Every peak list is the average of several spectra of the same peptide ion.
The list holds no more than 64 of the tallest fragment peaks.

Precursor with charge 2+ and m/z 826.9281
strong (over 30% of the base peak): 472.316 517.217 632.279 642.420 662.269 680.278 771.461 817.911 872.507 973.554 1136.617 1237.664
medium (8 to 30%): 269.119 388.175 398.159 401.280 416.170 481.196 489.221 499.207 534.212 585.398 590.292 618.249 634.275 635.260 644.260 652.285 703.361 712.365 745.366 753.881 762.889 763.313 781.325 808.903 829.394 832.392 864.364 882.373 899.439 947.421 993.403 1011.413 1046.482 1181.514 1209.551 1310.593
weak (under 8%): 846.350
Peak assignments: y3 401.28, y4 472.32, y5 585.40, y6 642.42, y7 771.46, y8 872.51, y9 973.55, y10 1136.62, y11 1237.66, y13^2 712.37, y14^2 762.89, b5 416.17, b6 517.22, b7 680.28, b8 781.33, b9 882.37, b10 1011.41, b12 1181.51, y13-H2O^2 703.36, y14-H2O^2 753.88, b4-H2O 269.12, b5-H2O 398.16, b6-H2O 499.21, b7-H2O 662.27, b8-H2O 763.31, b9-H2O 864.36, b10-H2O 993.40, a5 388.18, a6 489.22, a7 652.29, precursor-H2O^2 817.91
Proposed peptide: GATGETYTTEGIALIR
Certainty: almost certain, 99%
Not ruled out: none close
Modifications: none
Elemental formula: C71H117N19O26
Calculated mass: 1651.8417 Da
Bonds covered: 11 of 15
Order not shown by the fragments: G1-A2, G4-E5, L14-R16

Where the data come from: Sample species: Zea mays. The spectra were recorded with CID fragmentation.